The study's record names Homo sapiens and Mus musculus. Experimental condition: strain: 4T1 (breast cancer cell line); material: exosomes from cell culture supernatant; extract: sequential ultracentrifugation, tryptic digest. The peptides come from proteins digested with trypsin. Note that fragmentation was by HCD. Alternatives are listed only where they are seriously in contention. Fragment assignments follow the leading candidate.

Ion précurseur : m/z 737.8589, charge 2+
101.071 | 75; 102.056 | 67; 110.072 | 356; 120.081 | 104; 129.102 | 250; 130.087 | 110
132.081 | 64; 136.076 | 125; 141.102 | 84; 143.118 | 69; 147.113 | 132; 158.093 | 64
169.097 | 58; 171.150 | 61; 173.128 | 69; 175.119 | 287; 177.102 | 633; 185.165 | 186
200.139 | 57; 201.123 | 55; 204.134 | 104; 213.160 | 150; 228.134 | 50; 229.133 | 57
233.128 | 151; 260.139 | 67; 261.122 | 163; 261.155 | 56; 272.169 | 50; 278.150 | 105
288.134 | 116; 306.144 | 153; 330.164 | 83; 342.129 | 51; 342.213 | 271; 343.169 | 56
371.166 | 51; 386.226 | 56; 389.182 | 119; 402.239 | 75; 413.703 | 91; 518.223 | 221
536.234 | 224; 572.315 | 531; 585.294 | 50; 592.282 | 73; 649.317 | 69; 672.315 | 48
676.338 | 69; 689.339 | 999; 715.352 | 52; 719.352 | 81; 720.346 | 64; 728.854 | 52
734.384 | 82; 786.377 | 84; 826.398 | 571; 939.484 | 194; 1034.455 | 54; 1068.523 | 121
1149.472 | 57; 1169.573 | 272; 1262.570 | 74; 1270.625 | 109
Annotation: y1 = 175.119; y5 = 592.282; y6 = 689.339; y7 = 826.398; y7^2 = 413.703; y8 = 939.484; y9 = 1068.523; y10 = 1169.573; y10^2 = 585.294; y11 = 1270.625; b2 = 306.144; b4 = 536.234; b5 = 649.317; b6 = 786.377; y1-17 = 158.093; y6-17 = 672.315; b2-18 = 288.134; b3-18 = 389.182; b4-18 = 518.223; a1 = 177.102; a2 = 278.150; precursor-18^2 = 728.854; imm. E = 102.056; imm. H = 110.072; imm. F = 120.081
ID: [+57.0215]-FTTEIHPSC[+57.0215]VAR
Match probability: 85%
Elemental formula: C63H99N19O20S; Error: -0.1 ppm; Explained intensity: 57%; Bond coverage: 8 of 11; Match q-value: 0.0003; Protein: Ephrin type-A receptor 2 (Epha2, Q03145); Location: 605-616; Protein's organism: Mus musculus; Neutral mass: 1473.703 Da; Order not fixed by the main ion series: S8-A11